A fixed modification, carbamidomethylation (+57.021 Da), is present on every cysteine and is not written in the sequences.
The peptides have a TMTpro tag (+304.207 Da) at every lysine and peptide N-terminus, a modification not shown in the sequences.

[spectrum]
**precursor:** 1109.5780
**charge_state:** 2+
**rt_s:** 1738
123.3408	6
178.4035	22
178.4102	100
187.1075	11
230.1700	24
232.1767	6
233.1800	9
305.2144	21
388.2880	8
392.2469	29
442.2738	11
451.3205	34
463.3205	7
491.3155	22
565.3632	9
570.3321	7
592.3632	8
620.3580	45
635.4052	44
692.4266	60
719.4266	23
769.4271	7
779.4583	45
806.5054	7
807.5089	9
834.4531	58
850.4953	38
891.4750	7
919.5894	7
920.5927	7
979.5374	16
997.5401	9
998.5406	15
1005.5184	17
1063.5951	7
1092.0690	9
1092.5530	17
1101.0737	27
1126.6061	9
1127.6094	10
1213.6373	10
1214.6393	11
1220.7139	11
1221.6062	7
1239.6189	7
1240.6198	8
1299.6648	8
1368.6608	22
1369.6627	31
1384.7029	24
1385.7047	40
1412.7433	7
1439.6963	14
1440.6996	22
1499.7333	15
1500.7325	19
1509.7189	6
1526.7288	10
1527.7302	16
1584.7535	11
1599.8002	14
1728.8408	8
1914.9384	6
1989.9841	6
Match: SVEVDGNSFEASGPSK
How sure: confident
Competing matches: none
Mods: only the fixed ones
Precursor error: +0.2 ppm
Explained intensity: 65%
Protein: Interleukin enhancer-binding factor 3 (ILF3, Q12906)
Position in protein: 435-450
Peptide ends: one end was not made by the enzyme
Annotation: 692.4266: y4 | 834.4531: b5 | 620.3580: b3 | 779.4583: y5 | 635.4052: y3 | 850.4953: y6 | 451.3205: y1 | 1369.6627: b10 iso1 | 392.2469: b1 | 1101.0737: precursor-NH3^2+ | 1384.7029: y11 | 719.4266: b4 | 1368.6608: b10 | 1440.6996: b11 iso1 | 491.3155: b2 | 305.2144: tag ion | 1500.7325: y12 iso1 | 1092.5530: b8 | 1005.5184: b7 | 979.5374: y7 | 1527.7302: b12 iso1 | 1499.7333: y12 | 1439.6963: b11 | 1214.6393: y9 iso1 | 1526.7288: b12 | 1213.6373: y9 | 1127.6094: y8 iso1 | 1126.6061: y8 | 592.3632: a3 | 1240.6198: b9 iso1 | 891.4750: b6 | 1239.6189: b9 | 1221.6062: b9-H2O | 463.3205: a2

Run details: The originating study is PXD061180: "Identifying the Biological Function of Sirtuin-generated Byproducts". Species: Homo sapiens. Sample conditions: strain: HCT116; material: cell lysate; extract: soluble fraction after 48-58 °C heat gradient; multiplexed treatments: water control, O-acetyl-ADP-ribose, ADP-ribose, nicotinamide, NAD, AMP (1 mM each). Digestion of the proteins employed trypsin. Instrument: Orbitrap Fusion Lumos; fragmentation: HCD.